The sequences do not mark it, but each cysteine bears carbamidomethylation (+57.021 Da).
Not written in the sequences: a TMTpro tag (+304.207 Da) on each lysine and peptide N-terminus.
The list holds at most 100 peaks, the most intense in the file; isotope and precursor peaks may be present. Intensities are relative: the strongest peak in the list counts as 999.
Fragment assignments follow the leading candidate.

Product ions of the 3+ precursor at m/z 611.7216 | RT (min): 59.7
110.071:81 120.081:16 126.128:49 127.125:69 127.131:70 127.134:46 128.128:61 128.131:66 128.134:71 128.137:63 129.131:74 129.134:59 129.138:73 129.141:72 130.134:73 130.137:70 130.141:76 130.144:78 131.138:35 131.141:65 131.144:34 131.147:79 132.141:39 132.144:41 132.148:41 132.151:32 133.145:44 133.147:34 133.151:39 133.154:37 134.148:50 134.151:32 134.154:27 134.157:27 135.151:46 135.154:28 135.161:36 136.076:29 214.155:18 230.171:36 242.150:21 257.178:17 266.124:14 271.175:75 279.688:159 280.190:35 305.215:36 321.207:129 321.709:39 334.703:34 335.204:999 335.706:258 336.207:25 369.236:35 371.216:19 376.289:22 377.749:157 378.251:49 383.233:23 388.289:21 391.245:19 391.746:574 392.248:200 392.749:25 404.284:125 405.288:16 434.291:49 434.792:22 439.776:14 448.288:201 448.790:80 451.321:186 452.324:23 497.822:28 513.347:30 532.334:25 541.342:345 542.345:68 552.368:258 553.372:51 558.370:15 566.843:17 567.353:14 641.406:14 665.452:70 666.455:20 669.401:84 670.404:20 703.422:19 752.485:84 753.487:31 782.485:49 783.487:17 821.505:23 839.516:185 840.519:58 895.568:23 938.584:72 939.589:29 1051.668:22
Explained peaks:
* 110.07 = Imm-H
* 126.13 = reporter ion
* 127.13 = reporter ion
* 127.13 = reporter ion
* 127.13 = reporter ion
* 128.13 = reporter ion
* 128.13 = reporter ion
* 128.13 = reporter ion
* 128.14 = reporter ion
* 129.13 = reporter ion
* 129.13 = reporter ion
* 129.14 = reporter ion
* 129.14 = reporter ion
* 130.13 = reporter ion
* 130.14 = reporter ion
* 130.14 = reporter ion
* 130.14 = reporter ion
* 131.14 = reporter ion
* 131.14 = reporter ion
* 131.14 = reporter ion
* 131.15 = reporter ion
* 132.14 = reporter ion
* 132.14 = reporter ion
* 132.15 = reporter ion
* 132.15 = reporter ion
* 133.15 = reporter ion
* 133.15 = reporter ion
* 133.15 = reporter ion
* 133.15 = reporter ion
* 134.15 = reporter ion
* 134.15 = reporter ion
* 134.15 = reporter ion
* 134.16 = reporter ion
* 135.15 = reporter ion
* 135.15 = reporter ion
* 135.16 = reporter ion
* 214.16 = int(QL-CO)
* 242.15 = int(QL)
* 266.12 = int(HQ)
* 271.18 = b_2^2
* 305.22 = whole tag
* 335.20 = b_3^2
* 335.71 = b_3^2 M+1
* 336.21 = b_3^2 M+2
* 376.29 = a_1
* 383.23 = b_4-NH3^2
* 391.75 = b_4^2
* 392.25 = b_4^2 M+1
* 392.75 = b_4^2 M+2
* 404.28 = b_1
* 405.29 = b_1 M+1
* 434.29 = y_1-NH3
* 439.78 = b_5-NH3^2
* 448.29 = b_5^2
* 448.79 = b_5^2 M+1
* 451.32 = y_1
* 452.32 = y_1 M+1
* 497.82 = b_6^2
* 513.35 = a_2
* 532.33 = b_7-H2O^2
* 541.34 = b_2
* 542.35 = b_2 M+1
* 552.37 = y_2
* 553.37 = y_2 M+1
* 665.45 = y_3
* 666.46 = y_3 M+1
* 669.40 = b_3
* 670.40 = b_3 M+1
* 752.49 = y_4
* 753.49 = y_4 M+1
* 782.49 = b_4
* 783.49 = b_4 M+1
* 821.51 = y_5-H2O
* 839.52 = y_5
* 840.52 = y_5 M+1
* 895.57 = b_5
* 938.58 = y_6
* 939.59 = y_6 M+1
* 1051.67 = y_7
First choice: VHQLLVSSLTK, probability 99%
Elemental formula: C71[13C]14H147N17[15N]4O22
Calculated mass: 1832.1381 Da
Mass error: +2.7 ppm
Explained intensity: 88%
Organism: Homo sapiens
Measured neutral mass: 1832.143 Da
Order not fixed by the main ion series: none

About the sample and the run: The sample analysed here came from Homo sapiens. Recorded for this sample: material: cells. Enzyme used for proteolysis: trypsin. Precursors were fragmented using HCD.